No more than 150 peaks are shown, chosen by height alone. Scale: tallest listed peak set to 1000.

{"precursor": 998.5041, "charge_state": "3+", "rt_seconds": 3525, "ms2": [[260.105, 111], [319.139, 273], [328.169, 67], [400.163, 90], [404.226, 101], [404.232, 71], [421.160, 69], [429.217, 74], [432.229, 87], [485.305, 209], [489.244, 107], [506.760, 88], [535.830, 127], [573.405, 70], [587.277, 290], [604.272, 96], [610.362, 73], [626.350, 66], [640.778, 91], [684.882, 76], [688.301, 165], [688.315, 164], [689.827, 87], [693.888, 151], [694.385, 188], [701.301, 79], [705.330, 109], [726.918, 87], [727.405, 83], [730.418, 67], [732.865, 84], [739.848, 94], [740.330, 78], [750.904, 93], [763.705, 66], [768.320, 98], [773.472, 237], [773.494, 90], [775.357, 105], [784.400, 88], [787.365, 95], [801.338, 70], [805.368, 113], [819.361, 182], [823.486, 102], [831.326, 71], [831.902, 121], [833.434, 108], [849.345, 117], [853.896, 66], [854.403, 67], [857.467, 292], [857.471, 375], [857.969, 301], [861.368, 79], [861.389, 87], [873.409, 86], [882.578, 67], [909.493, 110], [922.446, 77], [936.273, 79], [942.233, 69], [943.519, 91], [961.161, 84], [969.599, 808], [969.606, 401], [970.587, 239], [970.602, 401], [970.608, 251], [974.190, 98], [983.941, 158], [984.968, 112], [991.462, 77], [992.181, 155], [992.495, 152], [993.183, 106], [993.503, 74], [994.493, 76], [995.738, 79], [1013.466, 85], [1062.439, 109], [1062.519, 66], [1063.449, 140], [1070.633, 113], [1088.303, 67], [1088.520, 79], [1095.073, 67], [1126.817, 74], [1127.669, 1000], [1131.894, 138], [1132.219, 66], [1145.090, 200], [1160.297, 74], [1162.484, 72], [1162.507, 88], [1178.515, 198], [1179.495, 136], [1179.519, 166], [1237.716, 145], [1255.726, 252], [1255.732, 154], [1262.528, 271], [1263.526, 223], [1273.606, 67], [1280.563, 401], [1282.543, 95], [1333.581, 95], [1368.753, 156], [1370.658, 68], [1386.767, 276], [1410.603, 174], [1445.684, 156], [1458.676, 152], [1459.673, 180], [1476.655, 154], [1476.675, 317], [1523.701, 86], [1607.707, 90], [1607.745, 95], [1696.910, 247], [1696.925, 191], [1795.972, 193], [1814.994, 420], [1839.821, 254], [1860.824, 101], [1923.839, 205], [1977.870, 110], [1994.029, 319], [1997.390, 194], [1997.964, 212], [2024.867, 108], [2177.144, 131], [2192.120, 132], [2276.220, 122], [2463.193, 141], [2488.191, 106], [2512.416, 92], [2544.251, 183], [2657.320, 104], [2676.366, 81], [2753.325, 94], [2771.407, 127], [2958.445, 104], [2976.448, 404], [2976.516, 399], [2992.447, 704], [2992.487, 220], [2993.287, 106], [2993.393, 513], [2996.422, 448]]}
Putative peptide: GFNIGDTNTC(+57.02)VTPVMMQGTPVEATLLVK (prob. 99%)
Modifications: carbamidomethylation on C10
Calculated monoisotopic mass: 2992.4708 Da
Error: +6.6 ppm
Residues the ladder does not order: G1-N3, T9-V11, P13-V14, P20-V21, E22-A23, T24-K28
Fragment matches:
  573.41 y5
  773.47 y7
  969.60 y9
  485.31 y9++
  1070.63 y10
  535.83 y10++
  1127.67 y11
  1255.73 y12
  1386.77 y13
  693.89 y13++
  857.47 y16++
  1814.99 y17
  1145.09 y21++
  319.14 b3
  432.23 b4
  489.24 b5
  604.27 b6
  705.33 b7
  819.36 b8
  1179.50 b11
  1280.56 b12
  1476.68 b14
  1607.71 b15
  1923.84 b18
  2024.87 b19
  1237.72 y12-H2O
  1368.75 y13-H2O
  684.88 y13-H2O++
  750.90 y14-NH3++
  1696.91 y16-NH3
  2488.19 y23-NH3
  2544.25 y24-H2O
  2657.32 y25-H2O
  2771.41 y26-H2O
  688.30 b7-NH3
  801.34 b8-H2O
  1062.44 b10-H2O
  1162.48 b11-NH3
  1262.53 b12-H2O
  1458.68 b14-H2O
  1459.67 b14-NH3
  404.23 a4
  992.50 precursor-H2O+++
  260.11 internal-C(+57.02)V
  328.17 internal-PVM
  429.22 internal-TPVM
  694.39 y13++ 13C
  857.97 y16++ 13C
  970.60 y9 13C
  1063.45 b10-H2O 13C
  1263.53 b12-H2O 13C

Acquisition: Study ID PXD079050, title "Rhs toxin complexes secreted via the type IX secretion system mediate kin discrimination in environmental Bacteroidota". The sample comes from Chryseobacterium nematophagum. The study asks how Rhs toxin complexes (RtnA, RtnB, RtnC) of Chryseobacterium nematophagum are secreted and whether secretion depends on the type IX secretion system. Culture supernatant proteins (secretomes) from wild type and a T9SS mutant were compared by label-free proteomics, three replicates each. Cleavage enzyme: trypsin. The mass spectrometer was timsTOF HT.